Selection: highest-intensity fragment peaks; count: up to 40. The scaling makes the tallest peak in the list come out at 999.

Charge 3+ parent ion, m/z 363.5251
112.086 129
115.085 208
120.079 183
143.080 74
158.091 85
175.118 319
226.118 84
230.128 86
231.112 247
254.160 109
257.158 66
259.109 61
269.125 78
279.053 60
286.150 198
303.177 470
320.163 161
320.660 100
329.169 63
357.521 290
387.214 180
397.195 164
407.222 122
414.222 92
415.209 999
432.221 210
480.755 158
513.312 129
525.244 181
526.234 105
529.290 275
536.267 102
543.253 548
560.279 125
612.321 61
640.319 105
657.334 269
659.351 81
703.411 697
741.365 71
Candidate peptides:
1. QFRPQEQR: very strong
Chemical formula: C46H73N17O14; Theoretical neutral mass: 1087.5523 Da; Precursor error: +1.1 ppm; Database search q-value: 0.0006; Precursor neutral mass: 1087.553 Da
Fragment ions: 112.086 -> immonium R-NH3, 120.079 -> immonium F, 158.091 -> y1-NH3, 175.118 -> y1, 226.118 -> internal-PQ, 254.160 -> internal-RP, 259.109 -> b2-NH3, 286.150 -> y2-NH3, 303.177 -> y2, 320.163 -> y5-H2O²⁺, 320.660 -> b5-NH3²⁺, 329.169 -> y5²⁺, 357.521 -> p-H2O³⁺, 407.222 -> y6²⁺, 414.222 -> b3-H2O, 415.209 -> b3-NH3, 432.221 -> y3, 480.755 -> y7²⁺, 529.290 -> b4, 543.253 -> y4-NH3, 560.279 -> y4, 640.319 -> b5-NH3

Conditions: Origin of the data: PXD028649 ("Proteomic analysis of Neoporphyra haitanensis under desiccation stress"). The sample analysed here came from Pyropia haitanensis. Sample conditions: material: thalli; treatment: desiccation to 5% relative water content. Protease used: trypsin. Instrument: Orbitrap Fusion Lumos (fragmentation by HCD).